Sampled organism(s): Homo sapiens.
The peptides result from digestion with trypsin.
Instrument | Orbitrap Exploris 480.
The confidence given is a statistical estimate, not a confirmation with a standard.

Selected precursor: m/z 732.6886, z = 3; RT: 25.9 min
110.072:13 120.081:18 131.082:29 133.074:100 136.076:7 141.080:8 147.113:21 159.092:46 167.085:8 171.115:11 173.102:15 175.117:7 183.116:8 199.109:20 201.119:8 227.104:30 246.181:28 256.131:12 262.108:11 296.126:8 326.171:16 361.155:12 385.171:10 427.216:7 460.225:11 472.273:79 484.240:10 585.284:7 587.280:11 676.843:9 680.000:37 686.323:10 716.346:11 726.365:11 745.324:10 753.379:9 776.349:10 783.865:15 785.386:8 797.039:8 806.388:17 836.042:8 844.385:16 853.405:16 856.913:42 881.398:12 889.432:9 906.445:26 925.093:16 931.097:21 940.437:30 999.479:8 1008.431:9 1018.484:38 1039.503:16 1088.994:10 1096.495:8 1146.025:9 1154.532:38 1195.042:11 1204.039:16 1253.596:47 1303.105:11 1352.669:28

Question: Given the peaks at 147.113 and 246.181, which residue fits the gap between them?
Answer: The two peaks differ by 99.068; this matches valine (V), residue mass 99.068.

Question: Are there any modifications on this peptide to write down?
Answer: Yes, record carbamidomethylation on E3 and carbamidomethylation on C6.

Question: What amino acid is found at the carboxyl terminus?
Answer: That is lysine (K).

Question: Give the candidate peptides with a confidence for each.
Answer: TPE[+57.0215]VTC[+57.0215]VVVDVSHEDPEVK [85%]; alternatively [+57.0215]-TPEVTC[+57.0215]VVVDVSHEDPEVK [5%]

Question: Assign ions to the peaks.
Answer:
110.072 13 imm(H)
120.081 18 none
131.082 29 none
133.074 100 none
136.076 7 none
141.080 8 none
147.113 21 y1+
159.092 46 none
167.085 8 none
171.115 11 a2+
173.102 15 none
175.117 7 none
183.116 8 none
199.109 20 b2+
201.119 8 none
227.104 30 int. PE
246.181 28 y2+
256.131 12 none
262.108 11 none
296.126 8 none
326.171 16 int. PEV
361.155 12 int. VTC[+57.0215]
385.171 10 b3+
427.216 7 none
460.225 11 int. VTC[+57.0215]V
472.273 79 y4+
484.240 10 b4+
585.284 7 b5+
587.280 11 none
676.843 9 y12++
680.000 37 none
686.323 10 none
716.346 11 y6+
726.365 11 y13++
745.324 10 b6+
753.379 9 none
776.349 10 none
783.865 15 none
785.386 8 none
797.039 8 none
806.388 17 y14++
836.042 8 none
844.385 16 b7+
853.405 16 y7+
856.913 42 y15++
881.398 12 none
889.432 9 none
906.445 26 y16++
925.093 16 none
931.097 21 none
940.437 30 y8+
999.479 8 y17++
1008.431 9 none
1018.484 38 none
1039.503 16 y9+
1088.994 10 none
1096.495 8 none
1146.025 9 none
1154.532 38 y10+
1195.042 11 none
1204.039 16 none
1253.596 47 y11+
1303.105 11 none
1352.669 28 y12+

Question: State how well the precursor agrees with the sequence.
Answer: From the calculated m/z, 732.6878, an error of +1.1 ppm follows.

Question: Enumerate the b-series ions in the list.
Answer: b2, b3, b4, b5, b6 and b7.

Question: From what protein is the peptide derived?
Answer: Immunoglobulin gamma-1 heavy chain (P0DOX5), residues 258 to 276 (shared; other genes: 1).